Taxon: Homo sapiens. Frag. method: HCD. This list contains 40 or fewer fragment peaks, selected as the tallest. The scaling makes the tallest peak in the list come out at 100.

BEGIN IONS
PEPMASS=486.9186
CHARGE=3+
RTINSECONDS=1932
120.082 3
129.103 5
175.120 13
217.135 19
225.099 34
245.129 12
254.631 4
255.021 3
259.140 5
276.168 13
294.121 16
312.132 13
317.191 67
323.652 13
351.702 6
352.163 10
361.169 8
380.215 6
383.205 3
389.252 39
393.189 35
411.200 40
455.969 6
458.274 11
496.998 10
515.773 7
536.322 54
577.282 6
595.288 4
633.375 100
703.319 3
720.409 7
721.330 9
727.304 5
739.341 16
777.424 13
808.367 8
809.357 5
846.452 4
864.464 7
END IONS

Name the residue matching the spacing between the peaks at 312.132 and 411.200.
The residue mass of valine (V) is 99.068, which matches the gap of 99.068.

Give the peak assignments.
633.375 [y5], 317.191 [y5^2], 536.322 [y4], 411.200 [b4], 389.252 [y3], 393.189 [b4-H2O], 225.099 [b2], 217.135 [internal-PF-CO], 739.341 [b8], 294.121 [b3-H2O], 175.120 [y1], 312.132 [b3], 276.168 [y2], 777.424 [y7], 245.129 [internal-PF], 721.330 [b8-H2O], 361.169 [b8-H2O^2], 808.367 [b9-H2O], 515.773 [y10-H2O^2], 720.409 [y6], 864.464 [y8], 380.215 [y7-H2O^2], 351.702 [y6-H2O^2], 259.140 [y2-NH3], 846.452 [y8-H2O], 254.631 [b5^2], 595.288 [b6], 383.205 [a4], 120.082 [Imm-F]

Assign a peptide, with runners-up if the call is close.
SHSVPSSGSPFITR
How sure: secure
Competing matches: -

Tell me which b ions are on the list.
b2, b3, b4, b5, b6 and b8.

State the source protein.
Dystrobrevin alpha (DTNA, Q9Y4J8), residues 351 to 364.

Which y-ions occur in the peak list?
y1, y2, y3, y4, y5, y6, y7 and y8.